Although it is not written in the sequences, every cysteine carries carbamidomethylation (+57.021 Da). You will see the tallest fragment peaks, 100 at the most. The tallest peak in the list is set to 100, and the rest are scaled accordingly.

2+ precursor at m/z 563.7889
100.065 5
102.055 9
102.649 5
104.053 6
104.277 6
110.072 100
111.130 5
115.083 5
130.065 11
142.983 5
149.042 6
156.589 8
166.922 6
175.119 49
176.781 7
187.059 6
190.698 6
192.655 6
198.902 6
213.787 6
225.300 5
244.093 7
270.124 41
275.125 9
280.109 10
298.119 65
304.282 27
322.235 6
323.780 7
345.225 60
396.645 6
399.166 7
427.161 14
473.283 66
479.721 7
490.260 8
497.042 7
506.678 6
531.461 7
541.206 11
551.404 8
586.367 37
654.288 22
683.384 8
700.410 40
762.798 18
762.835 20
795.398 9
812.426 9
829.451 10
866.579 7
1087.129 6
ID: (-17.03)-QWENLQGIR
Reliability: 99%
Elemental formula: C50H75N15O15
Theoretical neutral mass: 1125.5567 Da
Precursor error: +5.8 ppm
Share of listed intensity explained: 56%
Protein match: Zinc finger protein with KRAB and SCAN domains 2 (ZKSCAN2, Q63HK3)
Location: 713-721
Protein's organism: Homo sapiens
Stretches of unproven order: Q1-W2, G7-I8
Interpreted peaks: y4 = 473.283, b2 = 298.119, y3 = 345.225, y1 = 175.119, a2 = 270.124, y6 = 700.410, y5 = 586.367, b5 = 654.288, b3 = 427.161, b4 = 541.206, b2-H2O = 280.109, y7 = 829.451, immonium E = 102.055, y7-NH3 = 812.426, y6-NH3 = 683.384, internal-EN = 244.093, a3 = 399.166

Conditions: The sample comes from Homo sapiens. Sample details: strain: U2OS; material: cells; extract: SUMO-modified peptides enriched; method: Q Exactive HF, fractionated; fraction: fraction 4. Peptides were produced with trypsin as the protease. Fragmentation method: HCD.